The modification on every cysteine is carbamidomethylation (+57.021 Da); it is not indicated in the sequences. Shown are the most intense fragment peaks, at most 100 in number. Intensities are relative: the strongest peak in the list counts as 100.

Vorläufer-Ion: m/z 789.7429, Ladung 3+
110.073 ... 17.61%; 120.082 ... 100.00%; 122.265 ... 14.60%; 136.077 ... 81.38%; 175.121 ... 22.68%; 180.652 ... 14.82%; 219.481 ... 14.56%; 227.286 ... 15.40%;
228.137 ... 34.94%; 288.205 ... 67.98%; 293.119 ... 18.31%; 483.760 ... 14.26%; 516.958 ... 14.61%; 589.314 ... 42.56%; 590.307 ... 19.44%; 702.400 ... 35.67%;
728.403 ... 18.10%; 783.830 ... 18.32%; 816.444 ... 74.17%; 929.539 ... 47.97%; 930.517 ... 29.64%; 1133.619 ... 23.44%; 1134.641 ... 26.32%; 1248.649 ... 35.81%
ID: INSSLAVAAYEDGFLNIWDLR - 90%
Elemental formula: C108H163N27O33; Calculated mass: 2366.1907 Da; Error: +6.8 ppm; Intensity explained: 65%; Cleavages seen: 8 of 20; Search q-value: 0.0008; Source protein: F-box/WD repeat-containing protein 8 (FBXW8, Q8N3Y1); Protein positions: 267-287; Stretches of unproven order: I1-N2, S3-E11, G13-L15, W18-D19
Marked peaks: y1 (175.121) | y2 (288.205) | y4 (589.314) | y5 (702.400) | y6 (816.444) | y9 (1133.619) | y10 (1248.649) | b2 (228.137) | imm(F) (120.082) | imm(Y) (136.077)

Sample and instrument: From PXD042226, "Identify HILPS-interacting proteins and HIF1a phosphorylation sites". Species sampled: Homo sapiens. Experimental condition: material: RNA pull-down eluate; treatment: bait: biotinylated sense HILPS RNA. Digestion: trypsin. The mass spectrometer used was Q Exactive, with HCD as the fragmentation method.